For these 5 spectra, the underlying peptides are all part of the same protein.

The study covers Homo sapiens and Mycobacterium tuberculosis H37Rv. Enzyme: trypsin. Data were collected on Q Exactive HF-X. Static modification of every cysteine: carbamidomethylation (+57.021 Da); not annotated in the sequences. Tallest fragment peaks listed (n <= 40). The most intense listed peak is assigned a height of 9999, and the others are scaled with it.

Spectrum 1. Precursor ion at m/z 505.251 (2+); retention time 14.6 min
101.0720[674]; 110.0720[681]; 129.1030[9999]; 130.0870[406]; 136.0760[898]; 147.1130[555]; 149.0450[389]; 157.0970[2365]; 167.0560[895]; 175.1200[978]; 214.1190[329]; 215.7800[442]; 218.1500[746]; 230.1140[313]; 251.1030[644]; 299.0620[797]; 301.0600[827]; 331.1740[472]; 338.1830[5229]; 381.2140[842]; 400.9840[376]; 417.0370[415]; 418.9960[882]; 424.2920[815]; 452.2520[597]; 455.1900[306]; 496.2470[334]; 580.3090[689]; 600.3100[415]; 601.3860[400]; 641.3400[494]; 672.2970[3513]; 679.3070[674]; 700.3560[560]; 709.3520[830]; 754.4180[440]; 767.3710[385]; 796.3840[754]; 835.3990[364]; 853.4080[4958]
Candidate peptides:
* GVGSEQAYAK (prob. 0.99)
Peak annotations: {"101.07": "Imm-Q", "129.10": "a2", "130.09": "y1-NH3", "136.08": "Imm-Y", "147.11": "y1", "157.10": "b2", "214.12": "b3", "218.15": "y2", "381.21": "y3", "452.25": "y4", "496.25": "prec-H2O++", "580.31": "y5", "709.35": "y6", "796.38": "y7", "835.40": "y8-H2O", "853.41": "y8"}

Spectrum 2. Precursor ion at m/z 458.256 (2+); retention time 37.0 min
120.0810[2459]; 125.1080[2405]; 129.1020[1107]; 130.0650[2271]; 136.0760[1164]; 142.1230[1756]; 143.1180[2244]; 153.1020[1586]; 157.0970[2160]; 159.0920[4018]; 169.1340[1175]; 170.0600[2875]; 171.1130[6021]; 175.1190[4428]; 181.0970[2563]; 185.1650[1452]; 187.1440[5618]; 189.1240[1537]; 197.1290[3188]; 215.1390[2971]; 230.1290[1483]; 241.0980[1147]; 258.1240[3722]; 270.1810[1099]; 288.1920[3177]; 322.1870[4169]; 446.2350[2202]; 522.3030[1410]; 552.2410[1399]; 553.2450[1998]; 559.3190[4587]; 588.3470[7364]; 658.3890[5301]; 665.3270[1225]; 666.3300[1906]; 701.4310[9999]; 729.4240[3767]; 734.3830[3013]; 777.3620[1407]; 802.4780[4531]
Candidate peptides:
* WAVLAAER (prob. 0.99)
Peak annotations: {"159.09": "Imm-W", "175.12": "y1", "230.13": "a2", "258.12": "b2", "446.24": "y4", "559.32": "y5", "658.39": "y6", "729.42": "y7"}

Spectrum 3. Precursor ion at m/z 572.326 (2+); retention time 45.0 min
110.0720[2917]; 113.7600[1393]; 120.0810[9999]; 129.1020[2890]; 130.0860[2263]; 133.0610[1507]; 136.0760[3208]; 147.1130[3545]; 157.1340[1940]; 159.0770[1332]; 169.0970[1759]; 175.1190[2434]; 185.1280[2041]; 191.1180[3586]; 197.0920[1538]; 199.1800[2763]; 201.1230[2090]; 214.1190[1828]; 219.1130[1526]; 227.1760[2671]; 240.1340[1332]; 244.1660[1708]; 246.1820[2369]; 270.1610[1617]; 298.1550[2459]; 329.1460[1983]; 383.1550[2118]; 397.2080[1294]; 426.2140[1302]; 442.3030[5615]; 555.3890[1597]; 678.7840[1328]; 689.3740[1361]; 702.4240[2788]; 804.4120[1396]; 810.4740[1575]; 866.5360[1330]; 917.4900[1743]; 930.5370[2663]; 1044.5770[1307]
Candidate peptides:
* VNDLM[Oxidation]LPVVK (prob. 0.99)
Peak annotations: {"129.10": "y1-H2O", "130.09": "y1-NH3", "147.11": "y1", "197.09": "b2-NH3", "214.12": "b2", "246.18": "y2", "329.15": "b3", "442.30": "y4", "555.39": "y5", "702.42": "y6", "866.54": "y8-CH4SO", "930.54": "y8", "1044.58": "y9"}

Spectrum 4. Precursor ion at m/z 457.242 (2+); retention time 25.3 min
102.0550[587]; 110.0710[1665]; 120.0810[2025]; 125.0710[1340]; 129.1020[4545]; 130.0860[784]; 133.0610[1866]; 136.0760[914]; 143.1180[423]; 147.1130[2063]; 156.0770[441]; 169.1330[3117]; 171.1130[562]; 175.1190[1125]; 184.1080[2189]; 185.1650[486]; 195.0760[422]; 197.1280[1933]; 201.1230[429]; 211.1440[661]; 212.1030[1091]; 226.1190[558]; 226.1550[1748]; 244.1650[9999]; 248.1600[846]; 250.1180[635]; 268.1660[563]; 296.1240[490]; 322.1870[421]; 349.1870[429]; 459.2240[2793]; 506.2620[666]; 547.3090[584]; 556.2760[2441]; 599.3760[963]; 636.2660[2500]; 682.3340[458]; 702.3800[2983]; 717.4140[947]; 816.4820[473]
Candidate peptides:
* NPPVFDPK (prob. 0.98)
Peak annotations: {"120.08": "Imm-F", "129.10": "y1-H2O", "130.09": "y1-NH3", "147.11": "y1", "184.11": "a2", "195.08": "b2-NH3", "212.10": "b2", "226.16": "y2-H2O", "244.17": "y2", "459.22": "internal-PVFD", "506.26": "y4", "556.28": "internal-PPVFD", "702.38": "y6"}

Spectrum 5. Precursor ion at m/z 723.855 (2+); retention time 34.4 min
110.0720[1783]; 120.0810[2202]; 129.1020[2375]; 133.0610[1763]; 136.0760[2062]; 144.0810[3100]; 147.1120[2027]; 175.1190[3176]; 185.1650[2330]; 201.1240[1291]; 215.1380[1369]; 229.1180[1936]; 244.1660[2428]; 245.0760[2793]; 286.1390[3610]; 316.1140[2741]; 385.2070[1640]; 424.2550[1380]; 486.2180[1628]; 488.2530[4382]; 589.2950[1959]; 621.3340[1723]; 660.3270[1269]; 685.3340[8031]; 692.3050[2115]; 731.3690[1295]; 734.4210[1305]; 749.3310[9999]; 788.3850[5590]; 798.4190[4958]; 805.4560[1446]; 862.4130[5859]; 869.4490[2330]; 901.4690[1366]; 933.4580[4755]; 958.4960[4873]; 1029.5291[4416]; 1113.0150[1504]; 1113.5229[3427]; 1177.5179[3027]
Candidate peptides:
* VGIDEALGGM[Oxidation]PM[Oxidation]PK (prob. 0.99)
Peak annotations: {"129.10": "a2", "147.11": "y1", "244.17": "y2", "286.14": "internal-GID", "316.11": "internal-DEA", "385.21": "b4", "424.26": "y4-CH4SO", "488.25": "y4", "685.33": "y7-CH4SO", "692.31": "y6", "749.33": "y7", "798.42": "y8-CH4SO", "862.41": "y8", "869.45": "y9-CH4SO", "933.46": "y9", "1113.52": "y11-CH4SO", "1177.52": "y11"}
Probable co-eluting peptide: TTTLAGLGAAPTTDR, charge 2, m/z 723.39; its peaks: y1 175.12, y5 589.30, y6 660.33, y7 731.37, y8 788.39, y9 901.47, y10 958.50, y11 1029.53

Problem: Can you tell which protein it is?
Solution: Broad-specificity linear acyl-CoA dehydrogenase FadE5 (fadE5, O53666, Mycobacterium tuberculosis).

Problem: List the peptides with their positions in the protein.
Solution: NPPVFDPK (63-70), VGIDEALGGMPMPK (95-108), WAVLAAER (149-156), VNDLMLPVVK (395-404), GVGSEQAYAK (405-414).

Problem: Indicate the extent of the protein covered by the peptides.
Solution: The peptides include 50 of the 611 residues of the protein (8%).